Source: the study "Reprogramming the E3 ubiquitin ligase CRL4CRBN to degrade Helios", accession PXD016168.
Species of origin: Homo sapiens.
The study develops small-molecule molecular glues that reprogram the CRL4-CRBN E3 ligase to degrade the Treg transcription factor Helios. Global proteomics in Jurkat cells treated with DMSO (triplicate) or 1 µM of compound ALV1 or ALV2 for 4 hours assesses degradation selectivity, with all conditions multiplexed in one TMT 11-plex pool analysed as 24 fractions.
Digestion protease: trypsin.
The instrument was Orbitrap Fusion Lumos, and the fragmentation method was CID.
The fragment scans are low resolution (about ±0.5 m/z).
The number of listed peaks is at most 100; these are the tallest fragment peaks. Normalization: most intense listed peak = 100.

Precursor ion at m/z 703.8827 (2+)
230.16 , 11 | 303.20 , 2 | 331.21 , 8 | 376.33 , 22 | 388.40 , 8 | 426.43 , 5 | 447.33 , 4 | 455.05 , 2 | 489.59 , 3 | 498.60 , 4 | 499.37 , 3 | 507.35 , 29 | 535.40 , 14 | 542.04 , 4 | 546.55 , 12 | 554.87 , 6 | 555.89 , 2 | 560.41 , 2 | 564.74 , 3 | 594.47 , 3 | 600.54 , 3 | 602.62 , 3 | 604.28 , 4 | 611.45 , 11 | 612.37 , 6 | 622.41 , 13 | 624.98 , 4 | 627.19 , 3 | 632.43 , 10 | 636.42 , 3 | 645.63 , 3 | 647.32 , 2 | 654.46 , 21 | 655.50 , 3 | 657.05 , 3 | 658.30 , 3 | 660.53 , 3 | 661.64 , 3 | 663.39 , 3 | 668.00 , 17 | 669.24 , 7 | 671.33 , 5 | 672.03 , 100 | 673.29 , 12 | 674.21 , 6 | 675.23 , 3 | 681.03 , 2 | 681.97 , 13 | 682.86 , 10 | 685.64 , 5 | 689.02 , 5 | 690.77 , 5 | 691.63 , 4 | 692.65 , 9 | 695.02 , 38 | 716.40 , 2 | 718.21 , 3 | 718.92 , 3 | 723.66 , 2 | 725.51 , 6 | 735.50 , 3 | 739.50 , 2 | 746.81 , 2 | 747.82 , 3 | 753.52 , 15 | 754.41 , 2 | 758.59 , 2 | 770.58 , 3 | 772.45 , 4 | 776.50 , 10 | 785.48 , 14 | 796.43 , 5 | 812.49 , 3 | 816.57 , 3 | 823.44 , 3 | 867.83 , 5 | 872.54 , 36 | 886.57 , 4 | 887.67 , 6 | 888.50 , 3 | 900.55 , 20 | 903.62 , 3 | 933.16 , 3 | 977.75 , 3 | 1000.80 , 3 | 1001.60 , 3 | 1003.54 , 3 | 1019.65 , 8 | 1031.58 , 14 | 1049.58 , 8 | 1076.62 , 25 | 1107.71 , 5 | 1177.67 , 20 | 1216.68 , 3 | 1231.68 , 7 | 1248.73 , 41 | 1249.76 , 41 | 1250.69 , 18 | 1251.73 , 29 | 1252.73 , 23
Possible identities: {"[+229.1629]-TGFSMFMK[+229.1629]": "very strong, 99%"}
Calculated monoisotopic mass: 1405.7504 Da
Error: +0.3 ppm
Bonds covered: 7 of 7
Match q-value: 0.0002
From protein: Sec1 family domain-containing protein 2 (SCFD2, Q8WU76)
Location: 607-614
Taxon: Homo sapiens
Neutral mass: 1405.751 Da
Order not shown by the fragments: none
Peak labels: 695.02 [prec-H2O^2]; 872.54 [y5]; 507.35 [y2 or a3]; 1076.62 [y7]; 376.33 [y1]; 654.46 [y3]; 900.55 [b6]; 753.52 [b5]; 535.40 [b3]; 1031.58 [b7]; 785.48 [y4]; 622.41 [b4]; 1019.65 [y6]; 388.40 [b2]; 331.21 [b1]; 735.50 [b5-H2O]; 655.50 [y3 isotope]; 636.42 [y3-H2O]; 1003.54 [a7]; 303.20 [a1]; 754.41 [b5 isotope]